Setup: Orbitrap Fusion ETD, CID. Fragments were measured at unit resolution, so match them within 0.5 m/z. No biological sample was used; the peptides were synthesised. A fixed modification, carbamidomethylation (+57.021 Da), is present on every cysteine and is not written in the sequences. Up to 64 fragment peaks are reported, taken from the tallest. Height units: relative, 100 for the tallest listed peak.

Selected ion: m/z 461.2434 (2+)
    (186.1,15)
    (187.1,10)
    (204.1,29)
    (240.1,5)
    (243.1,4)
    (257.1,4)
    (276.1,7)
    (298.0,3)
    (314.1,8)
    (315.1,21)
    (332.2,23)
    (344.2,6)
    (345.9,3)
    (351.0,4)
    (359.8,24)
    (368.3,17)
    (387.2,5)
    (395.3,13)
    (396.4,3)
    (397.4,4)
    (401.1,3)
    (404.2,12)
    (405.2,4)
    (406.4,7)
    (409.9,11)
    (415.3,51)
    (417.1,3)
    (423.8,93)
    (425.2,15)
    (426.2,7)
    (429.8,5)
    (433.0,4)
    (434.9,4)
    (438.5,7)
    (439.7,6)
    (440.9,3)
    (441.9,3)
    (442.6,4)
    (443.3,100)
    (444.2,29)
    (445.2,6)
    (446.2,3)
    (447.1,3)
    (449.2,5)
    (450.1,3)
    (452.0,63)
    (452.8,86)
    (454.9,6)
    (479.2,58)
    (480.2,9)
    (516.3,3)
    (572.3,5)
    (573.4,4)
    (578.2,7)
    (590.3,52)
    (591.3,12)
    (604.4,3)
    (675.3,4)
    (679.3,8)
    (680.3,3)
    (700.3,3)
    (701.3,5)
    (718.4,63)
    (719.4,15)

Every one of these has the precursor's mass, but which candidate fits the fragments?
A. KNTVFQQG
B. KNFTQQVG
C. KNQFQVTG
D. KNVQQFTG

A; KNTVFQQG. b and y ions matched: 12 for A, 3 for B, 5 for C and 4 for D.

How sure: firm
Peak identities: 204.1 (y2), 332.2 (y3), 479.2 (y4), 578.2 (y5), 679.3 (y6), 243.1 (b2), 344.2 (b3), 443.3 (b4), 590.3 (b5), 718.4 (b6), 359.8 (b6^2), 423.8 (b7^2), 186.1 (y2-H2O), 314.1 (y3-H2O), 315.1 (y3-NH3), 425.2 (b4-H2O), 572.3 (b5-H2O), 700.3 (b6-H2O), 452.0 (p-H2O^2), 444.2 (b4 iso1), 480.2 (y4 iso1), 591.3 (b5 iso1), 680.3 (y6 iso1), 719.4 (b6 iso1)